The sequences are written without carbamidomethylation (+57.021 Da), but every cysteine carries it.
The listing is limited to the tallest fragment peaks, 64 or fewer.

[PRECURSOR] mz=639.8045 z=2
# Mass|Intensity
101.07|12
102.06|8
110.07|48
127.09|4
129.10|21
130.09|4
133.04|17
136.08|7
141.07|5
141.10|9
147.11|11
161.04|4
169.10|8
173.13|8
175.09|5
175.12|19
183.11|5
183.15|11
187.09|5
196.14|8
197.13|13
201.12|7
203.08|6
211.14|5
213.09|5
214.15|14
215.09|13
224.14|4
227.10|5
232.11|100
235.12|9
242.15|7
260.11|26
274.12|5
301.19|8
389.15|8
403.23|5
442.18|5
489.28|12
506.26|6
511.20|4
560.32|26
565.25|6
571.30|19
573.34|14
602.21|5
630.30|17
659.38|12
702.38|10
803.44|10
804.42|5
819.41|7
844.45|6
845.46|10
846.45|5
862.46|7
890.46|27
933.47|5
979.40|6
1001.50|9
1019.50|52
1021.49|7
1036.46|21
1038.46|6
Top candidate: CVESTEGLVER
P(correct): 0.99
Runners-up: none
Modifications: only the fixed ones
Elemental formula: C51H87N15O21S
Calculated mass: 1277.5922 Da
Measured neutral mass: 1277.594 Da
Order not shown by the fragments: C1-V2, S4-T5, G7-L8, V9-E10
Marked peaks:
* 175.12 = y1
* 403.23 = y3
* 573.34 = y5
* 702.38 = y6
* 890.46 = y8
* 1019.50 = y9
* 260.11 = b2
* 389.15 = b3
* 1001.50 = y9-H2O
* 133.04 = a1
* 232.11 = a2
* 102.06 = imm E

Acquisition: Digestion was done with trypsin. Fragmentation mode: HCD.